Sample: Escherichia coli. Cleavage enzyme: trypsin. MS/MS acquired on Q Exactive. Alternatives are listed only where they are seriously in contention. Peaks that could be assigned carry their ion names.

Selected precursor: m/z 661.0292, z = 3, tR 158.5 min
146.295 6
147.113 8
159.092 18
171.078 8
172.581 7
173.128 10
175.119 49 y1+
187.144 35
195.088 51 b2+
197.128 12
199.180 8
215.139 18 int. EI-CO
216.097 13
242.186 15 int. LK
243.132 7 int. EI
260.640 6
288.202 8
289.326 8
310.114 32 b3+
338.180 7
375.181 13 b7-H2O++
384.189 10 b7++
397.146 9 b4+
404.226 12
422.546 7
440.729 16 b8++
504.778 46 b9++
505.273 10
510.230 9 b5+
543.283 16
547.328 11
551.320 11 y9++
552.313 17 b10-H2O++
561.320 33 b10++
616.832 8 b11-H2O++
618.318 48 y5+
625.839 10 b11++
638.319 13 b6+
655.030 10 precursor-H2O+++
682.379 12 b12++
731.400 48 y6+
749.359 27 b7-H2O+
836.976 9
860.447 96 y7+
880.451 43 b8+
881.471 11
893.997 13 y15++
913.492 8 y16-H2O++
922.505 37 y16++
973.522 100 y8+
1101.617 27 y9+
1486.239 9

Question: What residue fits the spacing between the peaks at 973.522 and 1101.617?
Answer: Observed difference: 128.095. Matching residue: lysine (K). Residue mass: 128.095.

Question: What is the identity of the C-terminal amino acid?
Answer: Arginine, written R.

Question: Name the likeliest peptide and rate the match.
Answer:
- HGDSLKEIKIEISELNR - 99%